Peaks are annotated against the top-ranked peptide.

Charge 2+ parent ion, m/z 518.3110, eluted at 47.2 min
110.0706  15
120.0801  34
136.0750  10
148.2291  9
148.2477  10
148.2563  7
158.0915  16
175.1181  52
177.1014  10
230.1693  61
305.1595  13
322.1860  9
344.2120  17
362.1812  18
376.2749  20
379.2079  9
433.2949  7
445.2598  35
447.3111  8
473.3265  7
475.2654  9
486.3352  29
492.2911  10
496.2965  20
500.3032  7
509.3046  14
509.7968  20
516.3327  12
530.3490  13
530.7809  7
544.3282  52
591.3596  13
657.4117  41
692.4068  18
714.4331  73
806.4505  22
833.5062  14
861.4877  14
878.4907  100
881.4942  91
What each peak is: imm. F 120.0801, y1-17 158.0915, y1 175.1181, tag ion 230.1693, y2-17 305.1595, y2 322.1860, b1 344.2120, y3-17 362.1812, y3 379.2079, b2 445.2598, y4-17 475.2654, y4 492.2911, precursor-18^2 509.3046, precursor-17^2 509.7968, a3 516.3327, b3 544.3282, y5 591.3596, b4 657.4117, y6 692.4068, b5 714.4331
Suggested sequence: (tmt)-NTVLGFR
Assignment confidence: 0.99
Molecular formula: C44[13C]4H79N12[15N]O12
Mass error: -0.1 ppm
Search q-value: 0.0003
From protein: D-amino-acid oxidase (DAO, A0ABI8ACL7)
Taxon: Felis catus
Neutral mass: 1034.607 Da

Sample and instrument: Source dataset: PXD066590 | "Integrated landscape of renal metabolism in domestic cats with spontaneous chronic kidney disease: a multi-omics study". Organism of origin: Felis catus. Experimental condition: material: kidney medulla. The sample was digested using trypsin. Run on Orbitrap Fusion Lumos.